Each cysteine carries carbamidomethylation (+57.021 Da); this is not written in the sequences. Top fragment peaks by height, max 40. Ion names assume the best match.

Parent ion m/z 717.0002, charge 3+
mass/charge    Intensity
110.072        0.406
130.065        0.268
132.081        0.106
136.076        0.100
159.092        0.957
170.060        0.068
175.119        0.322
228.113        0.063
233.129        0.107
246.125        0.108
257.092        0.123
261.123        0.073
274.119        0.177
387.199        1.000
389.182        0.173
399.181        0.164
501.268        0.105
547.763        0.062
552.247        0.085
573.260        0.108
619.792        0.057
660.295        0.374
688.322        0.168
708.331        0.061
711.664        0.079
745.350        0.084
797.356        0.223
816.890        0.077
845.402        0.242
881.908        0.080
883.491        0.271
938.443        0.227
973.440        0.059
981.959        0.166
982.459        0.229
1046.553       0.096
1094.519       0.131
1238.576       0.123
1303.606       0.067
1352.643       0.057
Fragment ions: 175.12 y1 +R; 387.20 y3 +PD; 573.26 y5 +AD; 660.30 y6 +S; 797.36 y7 +H; 399.18 y7(2+); 1094.52 y10 +PSI; 547.76 y10(2+); 1238.58 y12 +GS; 619.79 y12(2+); 688.32 y13(2+) +H; 816.89 y16(2+) +GSL; 845.40 y17(2+) +G; 938.44 y18(2+) +W; 981.96 y19(2+) +S; 274.12 b2 +WS; 1352.64 b13; 745.35 b14(2+) +H; 881.91 b17(2+) +SAD; 973.44 y19-NH3(2+); 246.13 a2; 110.07 H immonium; 159.09 W immonium; 982.46 y19(2+) 13C
Candidate peptides:
  WSWGGSLHGSPSIHSADPDR (99%)
Formula: C94H133N29O30
Calculated monoisotopic mass: 2147.9773 Da
Mass error: +0.7 ppm
Share of listed intensity explained: 75%
Backbone bonds with an ion: 12 of 19
Taxon: Homo sapiens
Residues whose order the peaks leave open: G5-L7, G9-S10, P11-I13, A16-D17, P18-D19

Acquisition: Taxonomy: Homo sapiens. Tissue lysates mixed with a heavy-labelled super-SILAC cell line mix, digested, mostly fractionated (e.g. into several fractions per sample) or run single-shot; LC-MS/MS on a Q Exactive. Conditions of this sample: strain: MCF7; material: cell line. Digested with trypsin. Ions fragmented via HCD.